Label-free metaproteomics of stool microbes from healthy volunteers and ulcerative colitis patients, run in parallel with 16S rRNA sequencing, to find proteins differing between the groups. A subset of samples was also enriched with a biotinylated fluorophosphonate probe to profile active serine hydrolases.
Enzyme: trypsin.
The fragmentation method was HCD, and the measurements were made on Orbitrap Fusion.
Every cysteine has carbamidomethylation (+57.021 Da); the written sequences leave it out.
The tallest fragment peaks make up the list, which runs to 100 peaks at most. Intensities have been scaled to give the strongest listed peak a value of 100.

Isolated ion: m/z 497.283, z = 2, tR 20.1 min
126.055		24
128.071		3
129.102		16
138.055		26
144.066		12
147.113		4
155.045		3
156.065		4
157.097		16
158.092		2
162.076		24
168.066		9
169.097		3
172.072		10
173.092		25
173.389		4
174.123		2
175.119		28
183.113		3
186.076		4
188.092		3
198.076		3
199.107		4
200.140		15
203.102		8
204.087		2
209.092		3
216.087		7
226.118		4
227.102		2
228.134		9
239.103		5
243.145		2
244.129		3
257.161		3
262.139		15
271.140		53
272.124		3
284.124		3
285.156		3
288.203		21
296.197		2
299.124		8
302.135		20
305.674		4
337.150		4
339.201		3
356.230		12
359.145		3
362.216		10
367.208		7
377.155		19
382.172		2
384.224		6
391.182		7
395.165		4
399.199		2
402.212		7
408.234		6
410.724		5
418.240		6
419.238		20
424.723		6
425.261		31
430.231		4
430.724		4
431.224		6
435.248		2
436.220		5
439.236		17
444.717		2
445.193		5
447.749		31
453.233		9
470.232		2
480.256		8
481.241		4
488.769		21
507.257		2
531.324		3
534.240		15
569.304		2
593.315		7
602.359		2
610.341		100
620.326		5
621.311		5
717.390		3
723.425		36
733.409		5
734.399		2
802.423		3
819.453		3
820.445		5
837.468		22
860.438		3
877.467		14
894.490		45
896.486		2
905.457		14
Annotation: 175.119 is y1 +R, 288.203 is y2 +L, 425.261 is y3 +H, 610.341 is y5 +NA, 305.674 is y5²⁺, 723.425 is y6 +L, 362.216 is y6²⁺, 837.468 is y7 +N, 419.238 is y7²⁺, 894.490 is y8 +G, 447.749 is y8²⁺, 157.097 is b2 +VG, 271.140 is b3 +N, 384.224 is b4 +L, 569.304 is b6 +NA, 819.453 is b8 +HL, 158.092 is y1-NH3, 408.234 is y3-NH3, 593.315 is y5-NH3, 820.445 is y7-NH3, 410.724 is y7-NH3²⁺, 877.467 is y8-NH3, 439.236 is y8-NH3²⁺, 480.256 is b5-H2O, 481.241 is b5-NH3, 802.423 is b8-NH3, 129.102 is a2, 243.145 is a3, 356.230 is a4, 488.769 is prec-NH3²⁺, 172.072 is internal GN, 200.140 is internal NL-CO, 228.134 is internal NL, 285.156 is internal GNL, 399.199 is internal GNLN
Call: VGNLNAHLR 0.50 / VGNINAHLR 0.50
Neutral mass: 992.551 Da